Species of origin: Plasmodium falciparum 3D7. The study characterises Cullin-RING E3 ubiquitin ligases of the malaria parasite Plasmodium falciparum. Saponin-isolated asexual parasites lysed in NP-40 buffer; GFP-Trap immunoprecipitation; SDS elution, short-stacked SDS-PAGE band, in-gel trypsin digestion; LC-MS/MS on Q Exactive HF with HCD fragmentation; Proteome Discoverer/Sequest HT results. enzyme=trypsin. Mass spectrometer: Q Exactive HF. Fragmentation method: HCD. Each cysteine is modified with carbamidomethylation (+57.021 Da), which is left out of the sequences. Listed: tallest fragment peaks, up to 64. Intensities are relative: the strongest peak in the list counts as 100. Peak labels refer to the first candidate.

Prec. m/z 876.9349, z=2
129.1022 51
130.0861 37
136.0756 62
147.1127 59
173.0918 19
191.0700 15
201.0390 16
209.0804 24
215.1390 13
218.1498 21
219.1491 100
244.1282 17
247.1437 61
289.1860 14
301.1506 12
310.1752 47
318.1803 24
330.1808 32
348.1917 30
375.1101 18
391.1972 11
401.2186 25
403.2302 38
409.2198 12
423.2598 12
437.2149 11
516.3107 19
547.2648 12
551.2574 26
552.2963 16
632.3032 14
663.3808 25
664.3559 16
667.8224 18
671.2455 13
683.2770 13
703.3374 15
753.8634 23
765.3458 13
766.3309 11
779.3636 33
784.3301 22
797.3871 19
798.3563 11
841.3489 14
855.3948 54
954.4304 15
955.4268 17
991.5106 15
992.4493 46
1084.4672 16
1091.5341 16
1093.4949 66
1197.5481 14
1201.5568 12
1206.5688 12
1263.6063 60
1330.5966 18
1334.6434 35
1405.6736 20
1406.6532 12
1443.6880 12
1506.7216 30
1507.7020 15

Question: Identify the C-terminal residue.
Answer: K (lysine).

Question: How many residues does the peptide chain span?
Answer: The peptide is 16 residues long.

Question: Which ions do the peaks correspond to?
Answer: 219.15 is a2; 1093.49 is y9; 136.08 is imm(Y); 247.14 is b2; 1263.61 is y11; 147.11 is y1; 855.39 is y7; 129.10 is y1-H2O; 310.18 is y2; 992.45 is y8; 130.09 is y1-NH3; 1334.64 is y12; 330.18 is b3-H2O; 348.19 is b3; 1506.72 is y14; 401.22 is b4-H2O; 753.86 is y14++; 1405.67 is y13; 173.09 is int. TA; 667.82 is y12++; 1330.60 is b13; 244.13 is int. TAA; 552.30 is y4; 703.34 is y13++; 632.30 is y11++; 215.14 is int. IT; 409.22 is int. GITH; 423.26 is y3; 301.15 is int. TAAG; 1206.57 is y10; 1443.69 is b14; 1201.56 is b12

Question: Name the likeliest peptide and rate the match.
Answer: FVTAAGITHGMDELYK (confident)

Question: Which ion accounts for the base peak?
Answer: That peak, m/z 219.1491, is a2: the first 2 residues (FV), charge 1+, minus CO.